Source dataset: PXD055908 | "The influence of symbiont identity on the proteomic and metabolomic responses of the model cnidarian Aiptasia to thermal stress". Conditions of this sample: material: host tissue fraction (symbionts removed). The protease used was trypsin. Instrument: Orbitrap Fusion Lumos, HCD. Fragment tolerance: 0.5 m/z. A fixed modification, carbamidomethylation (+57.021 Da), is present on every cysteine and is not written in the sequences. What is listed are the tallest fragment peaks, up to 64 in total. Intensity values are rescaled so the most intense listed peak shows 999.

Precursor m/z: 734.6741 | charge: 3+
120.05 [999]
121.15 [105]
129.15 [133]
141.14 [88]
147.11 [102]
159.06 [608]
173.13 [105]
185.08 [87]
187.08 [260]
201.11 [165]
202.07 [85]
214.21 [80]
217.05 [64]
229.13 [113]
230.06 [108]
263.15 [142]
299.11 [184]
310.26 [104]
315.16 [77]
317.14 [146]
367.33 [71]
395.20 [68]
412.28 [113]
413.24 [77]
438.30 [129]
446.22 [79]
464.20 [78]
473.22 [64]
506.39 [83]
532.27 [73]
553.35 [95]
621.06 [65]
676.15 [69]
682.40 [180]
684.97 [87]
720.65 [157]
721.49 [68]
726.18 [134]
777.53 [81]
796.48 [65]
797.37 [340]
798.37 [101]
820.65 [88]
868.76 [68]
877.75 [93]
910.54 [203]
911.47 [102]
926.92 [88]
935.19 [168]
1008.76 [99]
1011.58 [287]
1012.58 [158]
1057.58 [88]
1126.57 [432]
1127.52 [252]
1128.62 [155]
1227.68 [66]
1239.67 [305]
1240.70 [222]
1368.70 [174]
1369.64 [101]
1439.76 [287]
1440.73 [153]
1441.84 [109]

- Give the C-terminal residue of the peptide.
  K, lysine.

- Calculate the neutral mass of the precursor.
  The value is 2201.000 Da, the product of (m/z − 1.00728) and 3.

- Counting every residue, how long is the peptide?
  19 residues long.

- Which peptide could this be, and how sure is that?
  DAFDNSIAELDTLDEDKYK - secure

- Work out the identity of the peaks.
  147.11: y1+ +K, 310.26: y2+ +Y, 438.30: y3+ +K, 553.35: y4+ +D, 682.40: y5+ +E, 797.37: y6+ +D, 910.54: y7+ +L, 1011.58: y8+ +T, 506.39: y8++, 1126.57: y9+ +D, 1239.67: y10+ +L, 1368.70: y11+ +E, 684.97: y11++, 1439.76: y12+ +A, 720.65: y12++, 820.65: y14++ +SI, 877.75: y15++ +N, 935.19: y16++ +D, 1008.76: y17++ +F, 187.08: b2+ +DA, 129.15: y1-H2O+, 473.22: b9-H2O++, 159.06: a2+, 120.05: imm. F, 798.37: y6+ isotope, 911.47: y7+ isotope, 1012.58: y8+ isotope, 1127.52: y9+ isotope, 1240.70: y10+ isotope, 1369.64: y11+ isotope, 1440.73: y12+ isotope

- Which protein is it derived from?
  14-3-3 domain-containing protein (A0A913XGI1), residues 197 to 215.